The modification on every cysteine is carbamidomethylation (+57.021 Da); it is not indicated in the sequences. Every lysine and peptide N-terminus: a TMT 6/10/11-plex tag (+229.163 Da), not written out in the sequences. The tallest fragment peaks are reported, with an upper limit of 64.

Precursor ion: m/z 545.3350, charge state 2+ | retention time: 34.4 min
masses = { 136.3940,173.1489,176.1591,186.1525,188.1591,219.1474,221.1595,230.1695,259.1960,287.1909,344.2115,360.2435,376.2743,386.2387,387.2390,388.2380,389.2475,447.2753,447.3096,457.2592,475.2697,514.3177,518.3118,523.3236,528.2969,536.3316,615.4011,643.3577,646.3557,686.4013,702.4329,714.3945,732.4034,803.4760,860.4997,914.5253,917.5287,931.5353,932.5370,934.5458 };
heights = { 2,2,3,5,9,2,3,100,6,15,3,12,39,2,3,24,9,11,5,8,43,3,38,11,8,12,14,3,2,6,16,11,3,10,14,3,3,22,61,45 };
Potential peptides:
1. GTSAPAK, probability 98%
Chemical formula: C42[13C]8H86N10[15N]2O14
Calculated mass: 1088.6596 Da
Share of listed intensity explained: 58%
Protein's organism: Mus musculus
Measured neutral mass: 1088.655 Da
Residues whose order the peaks leave open: A4-P5
Interpreted peaks: 230.17 [cleaved tag]; 259.20 [a1]; 287.19 [b1]; 360.24 [a2]; 376.27 [y1]; 388.24 [b2]; 447.28 [a3]; 447.31 [y2]; 457.26 [b3-H2O]; 475.27 [b3]; 528.30 [b4-H2O]; 536.33 [parent-H2O(2+)]; 615.40 [y4]; 643.36 [b5]; 686.40 [a6]; 702.43 [y5]; 714.39 [b6]; 803.48 [y6]

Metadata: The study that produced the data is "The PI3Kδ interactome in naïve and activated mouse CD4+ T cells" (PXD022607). The biological source of the sample is Mus musculus. The sample: material: CD4+ T cell blasts; extract: streptavidin affinity purification; mixed: p110δ-AviTag vs control pull-down, unstimulated vs TCR-stimulated. The protease here was trypsin. The peptide ions were fragmented by HCD; the mass spectrometer was Q Exactive Plus.